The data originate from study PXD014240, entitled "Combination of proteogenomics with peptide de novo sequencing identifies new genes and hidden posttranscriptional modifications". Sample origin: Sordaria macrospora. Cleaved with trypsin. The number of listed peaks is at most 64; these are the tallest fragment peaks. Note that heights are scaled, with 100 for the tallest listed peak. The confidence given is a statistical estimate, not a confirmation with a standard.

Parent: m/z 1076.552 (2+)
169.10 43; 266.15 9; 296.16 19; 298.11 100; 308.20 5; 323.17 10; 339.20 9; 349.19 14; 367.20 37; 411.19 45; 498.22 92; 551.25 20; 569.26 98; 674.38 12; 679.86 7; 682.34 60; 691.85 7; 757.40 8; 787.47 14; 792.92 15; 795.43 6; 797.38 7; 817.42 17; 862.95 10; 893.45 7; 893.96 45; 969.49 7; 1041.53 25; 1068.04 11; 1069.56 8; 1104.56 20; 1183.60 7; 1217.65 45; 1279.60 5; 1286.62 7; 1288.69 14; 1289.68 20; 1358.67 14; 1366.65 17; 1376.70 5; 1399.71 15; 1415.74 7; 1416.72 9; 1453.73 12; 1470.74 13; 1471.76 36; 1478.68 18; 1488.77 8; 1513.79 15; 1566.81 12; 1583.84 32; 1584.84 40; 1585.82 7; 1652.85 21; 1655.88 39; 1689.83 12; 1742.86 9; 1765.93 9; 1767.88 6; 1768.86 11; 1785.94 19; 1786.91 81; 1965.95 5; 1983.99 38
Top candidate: APPTPPILSGHDSSIIASIC[Trioxidation]K
Match probability: 0.90
Calculated monoisotopic mass: 2151.0882 Da
Intensity explained: 54%
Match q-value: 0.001
Source protein: CMP/dCMP-type deaminase domain-containing protein (SMACR_12837, A0A8S8ZZ39)
Residues: 2-22
Measured neutral mass: 2151.089 Da
Order taken from the database: A1-P2, P5-I7, S9-D12, C20-K21
Peak labels:
169.10 43 b2; 266.15 9 b3; 296.16 19 internal PPT; 298.11 100 y2; 308.20 5 internal PPI; 323.17 10 unknown; 339.20 9 a4; 349.19 14 b4-H2O; 367.20 37 b4; 411.19 45 y3; 498.22 92 y4; 551.25 20 y5-H2O; 569.26 98 y5; 674.38 12 b7; 679.86 7 unknown; 682.34 60 y6; 691.85 7 unknown; 757.40 8 unknown; 787.47 14 b8; 792.92 15 unknown; 795.43 6 y7; 797.38 7 unknown; 817.42 17 unknown; 862.95 10 unknown; 893.45 7 y17++; 893.96 45 unknown; 969.49 7 y9; 1041.53 25 unknown; 1068.04 11 precursor-NH3++; 1069.56 8 unknown; 1104.56 20 unknown; 1183.60 7 b12; 1217.65 45 unknown; 1279.60 5 unknown; 1286.62 7 unknown; 1288.69 14 unknown; 1289.68 20 unknown; 1358.67 14 unknown; 1366.65 17 unknown; 1376.70 5 unknown; 1399.71 15 unknown; 1415.74 7 unknown; 1416.72 9 unknown; 1453.73 12 unknown; 1470.74 13 b15; 1471.76 36 unknown; 1478.68 18 unknown; 1488.77 8 unknown; 1513.79 15 unknown; 1566.81 12 unknown; 1583.84 32 b16; 1584.84 40 b16 isotope; 1585.82 7 unknown; 1652.85 21 unknown; 1655.88 39 unknown; 1689.83 12 unknown; 1742.86 9 unknown; 1765.93 9 unknown; 1767.88 6 y17-H2O; 1768.86 11 y17-NH3; 1785.94 19 unknown; 1786.91 81 unknown; 1965.95 5 unknown; 1983.99 38 y19